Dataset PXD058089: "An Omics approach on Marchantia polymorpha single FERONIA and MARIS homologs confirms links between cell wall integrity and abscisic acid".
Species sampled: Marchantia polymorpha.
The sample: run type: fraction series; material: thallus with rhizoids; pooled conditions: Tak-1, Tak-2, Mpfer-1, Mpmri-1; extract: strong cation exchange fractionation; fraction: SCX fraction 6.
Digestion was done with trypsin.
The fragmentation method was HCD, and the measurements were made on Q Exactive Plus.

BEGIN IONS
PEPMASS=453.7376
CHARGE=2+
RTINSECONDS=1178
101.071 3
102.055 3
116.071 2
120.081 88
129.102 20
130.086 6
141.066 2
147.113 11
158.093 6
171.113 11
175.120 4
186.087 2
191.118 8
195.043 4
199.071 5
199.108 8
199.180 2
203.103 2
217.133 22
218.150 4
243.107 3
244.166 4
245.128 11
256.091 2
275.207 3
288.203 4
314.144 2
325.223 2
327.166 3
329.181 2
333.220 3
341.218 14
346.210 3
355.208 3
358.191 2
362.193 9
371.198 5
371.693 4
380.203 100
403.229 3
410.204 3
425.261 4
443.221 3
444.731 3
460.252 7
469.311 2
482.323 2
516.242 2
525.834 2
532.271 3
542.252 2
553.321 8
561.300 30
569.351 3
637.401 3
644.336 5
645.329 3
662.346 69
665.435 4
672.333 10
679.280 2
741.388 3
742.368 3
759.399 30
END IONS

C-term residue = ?
Lysine (K)

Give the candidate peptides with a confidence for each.
FPTTNQAK (prob. 99%)

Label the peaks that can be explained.
  380.20 y7^2
  120.08 immonium F
  662.35 y6
  759.40 y7
  561.30 y5
  217.13 a2
  129.10 y1-H2O
  245.13 b2
  147.11 y1
  171.11 int. PT-CO
  199.11 int. PT
  460.25 y4
  130.09 y1-NH3
  644.34 y6-H2O
  371.20 y7-H2O^2
  218.15 y2
  371.69 y7-NH3^2
  741.39 y7-H2O
  243.11 int. NQ
  346.21 y3
  742.37 y7-NH3
  101.07 immonium Q
  443.22 y4-NH3
  444.73 precursor-H2O^2
  329.18 y3-NH3
  314.14 int. NQA
  203.10 int. TT

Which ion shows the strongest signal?
m/z 380.203 = y7^2; the last 7 residues (PTTNQAK), charge 2+.

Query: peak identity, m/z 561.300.
The ion observed at m/z 561.300 is y5. It represents the last 5 residues (TNQAK), charge 1+.

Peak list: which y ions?
y1, y2, y3, y4, y5, y6 and y7.

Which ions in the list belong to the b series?
b2.